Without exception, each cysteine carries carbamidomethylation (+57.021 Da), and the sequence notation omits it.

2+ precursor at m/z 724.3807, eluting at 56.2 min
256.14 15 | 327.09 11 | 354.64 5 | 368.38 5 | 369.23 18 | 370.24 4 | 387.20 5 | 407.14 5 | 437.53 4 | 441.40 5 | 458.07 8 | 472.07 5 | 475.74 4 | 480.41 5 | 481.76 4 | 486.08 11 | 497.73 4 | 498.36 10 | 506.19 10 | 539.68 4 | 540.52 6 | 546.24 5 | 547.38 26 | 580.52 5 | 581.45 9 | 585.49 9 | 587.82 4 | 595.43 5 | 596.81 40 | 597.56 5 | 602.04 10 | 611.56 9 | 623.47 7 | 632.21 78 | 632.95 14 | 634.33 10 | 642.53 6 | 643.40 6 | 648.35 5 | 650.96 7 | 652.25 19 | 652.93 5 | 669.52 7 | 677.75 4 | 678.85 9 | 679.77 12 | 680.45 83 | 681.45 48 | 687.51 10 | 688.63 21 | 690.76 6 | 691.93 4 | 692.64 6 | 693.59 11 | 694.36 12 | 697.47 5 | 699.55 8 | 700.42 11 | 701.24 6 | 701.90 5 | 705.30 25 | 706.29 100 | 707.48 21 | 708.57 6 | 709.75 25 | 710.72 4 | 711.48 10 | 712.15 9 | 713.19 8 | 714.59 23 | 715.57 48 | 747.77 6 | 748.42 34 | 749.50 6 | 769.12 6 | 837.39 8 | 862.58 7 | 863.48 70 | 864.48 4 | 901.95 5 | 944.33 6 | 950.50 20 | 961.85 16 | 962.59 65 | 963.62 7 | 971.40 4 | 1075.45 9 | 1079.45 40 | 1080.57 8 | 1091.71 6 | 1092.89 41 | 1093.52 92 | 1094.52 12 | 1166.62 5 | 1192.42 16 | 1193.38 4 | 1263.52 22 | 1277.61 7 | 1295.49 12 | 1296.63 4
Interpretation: ALAVMVDHLESEK(+6.02)
Reliability: near certain, 99%
Mods: a heavy SILAC label on K13
Chemical formula: C56[13C]6H104N16O21S
Monoisotopic mass: 1446.7484 Da
Precursor error: -1.1 ppm
Explained intensity: 49%
Measured neutral mass: 1446.747 Da
Order not shown by the fragments: A1-L2
Peak labels: [(1093.52, "y9"), (632.21, "y11 2+"), (863.48, "y7"), (962.59, "y8"), (715.57, "prec-H2O 2+"), (596.81, "y10 2+"), (1079.45, "b10"), (748.42, "y6"), (547.38, "y9 2+"), (1263.52, "y11"), (950.50, "b9"), (369.23, "y3"), (1192.42, "y10"), (256.14, "b3"), (1295.49, "b12"), (1094.52, "y9 M+1"), (700.42, "b7"), (486.08, "b5"), (327.09, "a4"), (498.36, "y4"), (585.49, "b6"), (611.56, "y5"), (1075.45, "y9-H2O"), (837.39, "b8"), (1080.57, "b10 M+1"), (963.62, "y8 M+1"), (1277.61, "b12-H2O"), (701.24, "b7 M+1"), (749.50, "y6 M+1"), (1166.62, "b11"), (481.76, "y8 2+"), (370.24, "y3 M+1"), (864.48, "y7 M+1"), (1296.63, "b12 M+1"), (1193.38, "y10 M+1")]

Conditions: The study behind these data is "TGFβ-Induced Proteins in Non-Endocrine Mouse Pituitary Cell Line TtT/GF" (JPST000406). Organism(s): Mus musculus. Conditions of this sample: strain: TtT/GF; material: cultured cells; silac mix: vehicle (light) and SB431542 TGFβ receptor I inhibitor (heavy); fraction: fraction 5. Proteolysis: trypsin. The instrument in this experiment was LTQ Orbitrap. Fragment tolerance: 0.5 m/z.